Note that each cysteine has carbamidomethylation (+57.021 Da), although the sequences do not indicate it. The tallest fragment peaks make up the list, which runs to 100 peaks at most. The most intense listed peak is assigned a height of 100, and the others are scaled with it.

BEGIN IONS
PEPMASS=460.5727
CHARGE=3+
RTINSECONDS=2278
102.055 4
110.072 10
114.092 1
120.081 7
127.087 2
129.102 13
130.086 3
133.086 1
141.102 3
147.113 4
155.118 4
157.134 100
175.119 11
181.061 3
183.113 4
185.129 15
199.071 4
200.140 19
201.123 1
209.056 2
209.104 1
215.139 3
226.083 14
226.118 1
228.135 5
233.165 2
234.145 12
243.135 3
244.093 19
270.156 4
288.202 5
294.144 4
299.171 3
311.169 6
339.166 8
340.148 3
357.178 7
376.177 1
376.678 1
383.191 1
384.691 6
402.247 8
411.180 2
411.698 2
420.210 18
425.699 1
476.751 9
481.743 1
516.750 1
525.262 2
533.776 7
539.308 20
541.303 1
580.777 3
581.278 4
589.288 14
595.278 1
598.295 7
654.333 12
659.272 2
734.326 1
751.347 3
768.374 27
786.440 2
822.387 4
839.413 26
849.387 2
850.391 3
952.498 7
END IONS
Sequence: AIENLANDHNIR (confidence 99%)
Modified residues: none
Chemical formula: C57H94N20O20
Explained intensity: 79%
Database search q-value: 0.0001
Protein match: Transcription termination/antitermination protein NusG (nusG, P55976)
Species: Helicobacter pylori
Precursor neutral mass: 1378.696 Da
Labelled peaks: 102.055 = E immonium, 110.072 = H immonium, 157.134 = a2+, 175.119 = y1+, 185.129 = b2+, 200.140 = internal-NL-CO, 215.139 = internal-IE-CO, 226.083 = internal-EN-H2O, 228.135 = internal-NL, 243.135 = internal-IE, 244.093 = internal-EN, 270.156 = y4++, 288.202 = y2+, 299.171 = internal-NLA, 339.166 = internal-IEN-H2O, 357.178 = internal-IEN, 376.177 = y6-NH3++, 384.691 = y6++, 402.247 = y3+, 411.698 = y7-NH3++, 420.210 = y7++, 476.751 = y8++, 525.262 = y9-NH3++, 533.776 = y9++, 539.308 = y4+, 541.303 = b5+, 589.288 = y10-H2O++, 598.295 = y10++, 654.333 = y5+, 751.347 = y6-NH3+, 768.374 = y6+, 822.387 = y7-NH3+, 839.413 = y7+, 952.498 = y8+

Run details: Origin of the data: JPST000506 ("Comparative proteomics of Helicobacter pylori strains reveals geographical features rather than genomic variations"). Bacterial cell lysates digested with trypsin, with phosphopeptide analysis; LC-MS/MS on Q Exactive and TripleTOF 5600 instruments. Recorded for this sample: organism: Helicobacter pylori. Digestion protease: trypsin.